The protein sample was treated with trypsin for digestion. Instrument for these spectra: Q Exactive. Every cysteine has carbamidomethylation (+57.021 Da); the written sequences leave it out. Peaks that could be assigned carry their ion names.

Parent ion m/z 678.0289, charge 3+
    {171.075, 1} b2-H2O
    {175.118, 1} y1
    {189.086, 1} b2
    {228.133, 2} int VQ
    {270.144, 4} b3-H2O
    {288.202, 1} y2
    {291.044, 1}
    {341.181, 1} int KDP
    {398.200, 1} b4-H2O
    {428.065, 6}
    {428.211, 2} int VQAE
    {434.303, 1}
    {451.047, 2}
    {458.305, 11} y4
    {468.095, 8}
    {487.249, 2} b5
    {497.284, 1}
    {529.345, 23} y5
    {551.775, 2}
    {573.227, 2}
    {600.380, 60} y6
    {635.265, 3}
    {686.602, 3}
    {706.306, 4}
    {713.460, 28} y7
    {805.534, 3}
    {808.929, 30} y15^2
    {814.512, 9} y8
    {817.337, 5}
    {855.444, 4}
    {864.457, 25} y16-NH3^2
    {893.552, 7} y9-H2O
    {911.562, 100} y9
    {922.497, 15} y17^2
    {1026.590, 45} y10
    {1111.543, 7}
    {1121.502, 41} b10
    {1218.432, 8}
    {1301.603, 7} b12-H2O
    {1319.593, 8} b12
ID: STVQAEFDKDPTIAAGLLR
Match confidence: 0.99
Modifications: none
Formula: C89H146N24O30
Theoretical neutral mass: 2031.0637 Da
Precursor mass error: +0.6 ppm
Measured neutral mass: 2031.065 Da